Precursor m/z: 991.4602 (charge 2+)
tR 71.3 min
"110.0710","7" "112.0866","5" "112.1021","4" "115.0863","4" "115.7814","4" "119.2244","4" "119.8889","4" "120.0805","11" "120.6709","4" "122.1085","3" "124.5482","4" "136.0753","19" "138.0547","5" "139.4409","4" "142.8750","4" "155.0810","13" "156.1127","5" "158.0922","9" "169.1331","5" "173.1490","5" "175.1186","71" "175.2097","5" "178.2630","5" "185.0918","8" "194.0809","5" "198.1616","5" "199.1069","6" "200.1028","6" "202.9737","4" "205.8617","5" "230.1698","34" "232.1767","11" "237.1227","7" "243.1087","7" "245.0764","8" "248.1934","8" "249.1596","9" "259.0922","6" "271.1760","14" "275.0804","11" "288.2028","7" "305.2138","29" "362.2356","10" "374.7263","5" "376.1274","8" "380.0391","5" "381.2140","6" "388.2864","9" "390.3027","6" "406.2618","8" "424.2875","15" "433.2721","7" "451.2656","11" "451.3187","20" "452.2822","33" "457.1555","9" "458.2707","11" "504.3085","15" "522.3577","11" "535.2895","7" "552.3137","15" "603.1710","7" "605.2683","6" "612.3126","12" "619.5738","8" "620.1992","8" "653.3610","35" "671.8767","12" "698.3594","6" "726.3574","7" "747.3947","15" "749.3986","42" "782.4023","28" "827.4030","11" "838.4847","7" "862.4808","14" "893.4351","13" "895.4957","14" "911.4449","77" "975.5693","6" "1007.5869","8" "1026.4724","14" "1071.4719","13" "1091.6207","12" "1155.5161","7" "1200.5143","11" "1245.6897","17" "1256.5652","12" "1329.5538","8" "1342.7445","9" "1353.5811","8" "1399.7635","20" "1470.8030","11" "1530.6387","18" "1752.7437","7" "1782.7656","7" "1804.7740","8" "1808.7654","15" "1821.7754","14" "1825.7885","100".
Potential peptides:
* [TMTpro]-FC[Carbamidomethyl]NTEDEETTYLR, 0.99
PTMs: a TMTpro tag on the N-terminus and carbamidomethylation on C2
Formula: C78[13C]7H129N19[15N]2O31S
Calculated mass: 1980.9060 Da
Precursor error: -0.1 ppm
Intensity explained: 43%
Cleavages seen: 12 of 12
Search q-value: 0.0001
Taxon: Mus musculus
Observed mass: 1980.906 Da
Residues whose order the peaks leave open: none
Annotation:
ion	m/z
y7	911.4449
y1	175.1186
y5	653.3610
b1	452.2822
whole tag	305.2138
y6	782.4023
immonium Y	136.0753
y12	1530.6387
a1	424.2875
y4	552.3137
y2-17	271.1760
y8	1026.4724
b6	1071.4719
y7-18	893.4351
b2	612.3126
y10	1256.5652
b4	827.4030
y3	451.2656
b7	1200.5143
immonium F	120.0805
y1-17	158.0922
C[Carbamidomethyl]NT internal	376.1274
y11-17	1353.5811
b8	1329.5538
y4-17	535.2895
y2	288.2028
b3	726.3574
y9	1155.5161
a3	698.3594
immonium R-17	112.0866

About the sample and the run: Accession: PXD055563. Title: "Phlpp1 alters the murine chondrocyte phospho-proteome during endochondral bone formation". The sample was sourced from Mus musculus. Sample details: material: chondrocytes; extract: total protein (unenriched); fraction: 04. Protein digestion was performed with trypsin. Instrument: Orbitrap Fusion Lumos.